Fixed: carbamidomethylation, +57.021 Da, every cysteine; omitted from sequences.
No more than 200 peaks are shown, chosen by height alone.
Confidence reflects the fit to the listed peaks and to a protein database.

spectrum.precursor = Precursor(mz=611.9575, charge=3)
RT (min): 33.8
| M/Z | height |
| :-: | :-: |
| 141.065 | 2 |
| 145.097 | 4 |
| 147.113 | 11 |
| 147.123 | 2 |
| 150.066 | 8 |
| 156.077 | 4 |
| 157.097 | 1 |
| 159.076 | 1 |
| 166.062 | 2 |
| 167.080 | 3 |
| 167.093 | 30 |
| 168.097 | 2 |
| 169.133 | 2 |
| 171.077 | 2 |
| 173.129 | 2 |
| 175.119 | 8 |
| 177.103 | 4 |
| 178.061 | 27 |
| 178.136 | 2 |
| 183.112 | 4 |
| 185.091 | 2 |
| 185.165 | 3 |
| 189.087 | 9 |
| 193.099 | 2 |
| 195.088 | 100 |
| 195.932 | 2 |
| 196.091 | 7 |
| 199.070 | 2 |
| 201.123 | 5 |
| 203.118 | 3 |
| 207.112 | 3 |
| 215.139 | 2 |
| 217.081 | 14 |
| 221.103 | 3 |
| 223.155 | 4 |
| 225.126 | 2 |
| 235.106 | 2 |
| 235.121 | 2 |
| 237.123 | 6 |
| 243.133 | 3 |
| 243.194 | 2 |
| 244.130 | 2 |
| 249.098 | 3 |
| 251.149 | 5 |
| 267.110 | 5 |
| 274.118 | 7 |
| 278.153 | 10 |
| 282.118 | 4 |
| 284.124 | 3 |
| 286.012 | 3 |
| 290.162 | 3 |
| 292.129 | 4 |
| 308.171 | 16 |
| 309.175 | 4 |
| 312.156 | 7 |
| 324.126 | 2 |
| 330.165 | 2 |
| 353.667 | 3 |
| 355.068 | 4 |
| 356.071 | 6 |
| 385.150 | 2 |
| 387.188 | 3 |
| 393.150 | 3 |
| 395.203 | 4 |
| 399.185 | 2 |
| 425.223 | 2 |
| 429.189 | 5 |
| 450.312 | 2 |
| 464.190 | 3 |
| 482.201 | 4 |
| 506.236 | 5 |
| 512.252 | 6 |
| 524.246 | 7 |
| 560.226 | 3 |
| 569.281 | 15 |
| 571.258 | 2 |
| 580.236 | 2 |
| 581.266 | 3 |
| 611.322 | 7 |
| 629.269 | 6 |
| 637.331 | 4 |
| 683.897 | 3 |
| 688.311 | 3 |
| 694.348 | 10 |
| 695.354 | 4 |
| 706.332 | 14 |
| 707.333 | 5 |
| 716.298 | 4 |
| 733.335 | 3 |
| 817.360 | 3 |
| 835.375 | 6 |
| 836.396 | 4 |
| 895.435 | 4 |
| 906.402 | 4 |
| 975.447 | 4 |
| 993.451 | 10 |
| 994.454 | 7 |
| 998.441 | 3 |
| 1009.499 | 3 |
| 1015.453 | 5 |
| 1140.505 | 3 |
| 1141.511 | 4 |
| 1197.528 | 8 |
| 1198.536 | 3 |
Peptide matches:
1) GHISELGFSAEHGSFMK (0.99)
Error: -0.5 ppm; Explained intensity: 69%; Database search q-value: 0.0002; Protein: Trehalose-phosphatase (MMYC01_201933, A0A175WCT4); Taxon: Madurella mycetomatis; Measured neutral mass: 1832.851 Da; Peptide ends: one end was not made by the enzyme
Matched peaks:
ion	m/z
int SA-H2O	141.07
y1	147.11
int SA	159.08
a2	167.09
a2 isotope	168.10
int IS-CO	173.13
int IS-H2O	183.11
int SE-CO	189.09
b2	195.09
b2 isotope	196.09
int SE-H2O	199.07
int IS	201.12
int FS-CO	207.11
int EL-CO	215.14
int SE	217.08
int HI-CO	223.16
int FS	235.11
int EL	243.13
int EH-H2O	249.10
int HI	251.15
int EH	267.11
int GFS-H2O	274.12
y2	278.15
int HGS	282.12
b3-H2O	290.16
int GFS	292.13
b3	308.17
b3 isotope	309.18
int ISE-H2O	312.16
int ISE	330.17
y6 2+	353.67
int SELG	387.19
b4	395.20
y3	425.22
int HGSF	429.19
b5-H2O	506.24
y4	512.25
b5	524.25
y5	569.28
b6	637.33
y6-H2O	688.31
b7	694.35
b7 isotope	695.35
y6	706.33
y6 isotope	707.33
y7-H2O	817.36
y7	835.38
y8	906.40
y9-H2O	975.45
y9	993.45
y9 isotope	994.45
y10	1140.51
y10 isotope	1141.51
y11	1197.53
y11 isotope	1198.54

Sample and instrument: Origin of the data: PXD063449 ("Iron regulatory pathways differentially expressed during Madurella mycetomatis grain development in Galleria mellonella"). Sample: Madurella mycetomatis. Sample details: strain: MM55; material: mycelia; treatment: iron limitation; time: 7 days; medium: iron-deplete yeast nitrogen base with glucose and glutamine, pH 6.5; extract: SDS lysate, FASP tryptic digest. The proteins were cleaved with trypsin. Instrument used: Q Exactive. Fragmentation used: HCD.